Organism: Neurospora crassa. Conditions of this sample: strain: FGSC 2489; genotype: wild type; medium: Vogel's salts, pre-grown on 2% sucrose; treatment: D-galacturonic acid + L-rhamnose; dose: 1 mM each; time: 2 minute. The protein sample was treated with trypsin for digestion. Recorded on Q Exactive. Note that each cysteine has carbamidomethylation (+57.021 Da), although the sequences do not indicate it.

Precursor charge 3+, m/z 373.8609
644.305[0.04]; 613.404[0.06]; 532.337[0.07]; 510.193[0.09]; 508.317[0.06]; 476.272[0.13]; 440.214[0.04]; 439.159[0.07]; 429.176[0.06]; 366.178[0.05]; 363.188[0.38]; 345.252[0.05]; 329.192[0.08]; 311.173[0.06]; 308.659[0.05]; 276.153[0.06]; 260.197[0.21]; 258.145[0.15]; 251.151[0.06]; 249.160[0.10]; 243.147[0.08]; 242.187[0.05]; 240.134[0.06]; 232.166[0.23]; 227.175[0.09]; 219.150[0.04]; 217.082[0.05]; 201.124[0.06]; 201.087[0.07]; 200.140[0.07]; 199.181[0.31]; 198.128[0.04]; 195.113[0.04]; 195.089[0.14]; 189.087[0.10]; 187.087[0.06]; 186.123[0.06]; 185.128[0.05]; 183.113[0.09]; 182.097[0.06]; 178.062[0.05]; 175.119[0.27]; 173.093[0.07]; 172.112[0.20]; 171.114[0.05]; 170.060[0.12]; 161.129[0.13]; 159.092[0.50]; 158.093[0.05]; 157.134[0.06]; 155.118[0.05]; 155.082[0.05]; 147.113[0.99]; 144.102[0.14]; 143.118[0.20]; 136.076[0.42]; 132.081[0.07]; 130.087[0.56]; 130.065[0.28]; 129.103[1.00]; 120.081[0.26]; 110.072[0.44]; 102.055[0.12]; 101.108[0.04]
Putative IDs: {"KAEEWLSEK": 0.99}
Formula: C50H78N12O17 | Calculated monoisotopic mass: 1118.5608 Da | Matched intensity: 45% | Backbone bonds with an ion: 5 of 8 | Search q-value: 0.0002 | Source protein: Alanine--tRNA ligase (ALA1, Q7SHP9) | Order not fixed by the main ion series: K1-A2, E3-W5
Fragment annotation:
147.113  y1
276.153  y2
363.188  y3
182.097  y3 2+
476.272  y4
200.140  b2
644.305  b5
129.103  y1-H2O
130.087  y1-NH3
258.145  y2-H2O
173.093  y3-H2O 2+
183.113  b2-NH3
311.173  b3-H2O
440.214  b4-H2O
101.108  a1
102.055  imm E
159.092  imm W